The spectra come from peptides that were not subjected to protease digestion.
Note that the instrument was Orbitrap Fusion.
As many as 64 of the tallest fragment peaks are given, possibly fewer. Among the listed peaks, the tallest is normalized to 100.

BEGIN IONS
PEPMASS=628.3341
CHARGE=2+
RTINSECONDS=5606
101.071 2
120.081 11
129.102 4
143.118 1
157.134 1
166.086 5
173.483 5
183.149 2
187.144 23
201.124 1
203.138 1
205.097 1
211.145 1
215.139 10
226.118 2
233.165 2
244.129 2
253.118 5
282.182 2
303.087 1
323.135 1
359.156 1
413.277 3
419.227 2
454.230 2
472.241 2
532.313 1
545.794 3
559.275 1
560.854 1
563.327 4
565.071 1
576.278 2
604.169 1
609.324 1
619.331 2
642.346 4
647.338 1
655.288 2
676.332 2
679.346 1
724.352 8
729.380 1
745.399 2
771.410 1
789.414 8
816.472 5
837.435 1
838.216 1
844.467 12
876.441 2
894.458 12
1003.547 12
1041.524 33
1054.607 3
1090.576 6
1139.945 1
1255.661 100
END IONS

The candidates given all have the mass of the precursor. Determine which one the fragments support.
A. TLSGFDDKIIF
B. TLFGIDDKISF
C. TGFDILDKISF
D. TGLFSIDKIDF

B, which is TLFGIDDKISF.

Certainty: high, 99%
Marked peaks: y1 = 166.086, y2 = 253.118, y5 = 609.324, y6 = 724.352, y7 = 837.435, y8 = 894.458, y9 = 1041.524, b2 = 215.139, b4 = 419.227, b5 = 532.313, b6 = 647.338, b9 = 1003.547, b10 = 1090.576, b10++ = 545.794, y8-H2O = 876.441, a2 = 187.144, precursor-H2O++ = 619.331, precursor = 1255.661, IS internal = 201.124, FG internal = 205.097, DK internal = 244.129, DDK internal = 359.156, IDDK internal = 472.241, F immonium = 120.081